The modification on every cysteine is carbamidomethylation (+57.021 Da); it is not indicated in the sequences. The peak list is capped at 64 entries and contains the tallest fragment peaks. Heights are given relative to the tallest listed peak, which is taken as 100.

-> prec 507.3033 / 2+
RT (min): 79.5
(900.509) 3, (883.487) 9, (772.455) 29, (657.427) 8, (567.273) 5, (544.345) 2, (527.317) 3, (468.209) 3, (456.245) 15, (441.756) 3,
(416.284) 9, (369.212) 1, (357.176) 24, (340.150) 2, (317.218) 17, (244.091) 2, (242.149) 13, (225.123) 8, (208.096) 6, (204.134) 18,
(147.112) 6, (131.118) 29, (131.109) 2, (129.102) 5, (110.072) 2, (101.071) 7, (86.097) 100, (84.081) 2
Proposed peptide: LQDLQVLGK (prob. 0.99)
PTMs: none
Elemental formula: C45H80N12O14
Calculated mass: 1012.5917 Da
Mass error: +0.3 ppm
Intensity explained: 86%
Cleavages seen: 8 of 8
Order taken from the database: none
Ions assigned: {"84.08": "immonium K-NH3", "86.10": "immonium L/I", "101.07": "immonium Q", "129.10": "y1-H2O+", "147.11": "y1+", "204.13": "y2+", "225.12": "b2-NH3+", "242.15": "b2+", "244.09": "int QD", "317.22": "y3+", "340.15": "b3-NH3+", "357.18": "b3+", "416.28": "y4+", "441.76": "y8-H2O++", "456.25": "int DLQV", "527.32": "y5-NH3+", "544.35": "y5+", "657.43": "y6+", "772.46": "y7+", "883.49": "y8-NH3+", "900.51": "y8+"}

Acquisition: The peptides result from digestion with trypsin. What were the spectra measured on? Q Exactive Plus.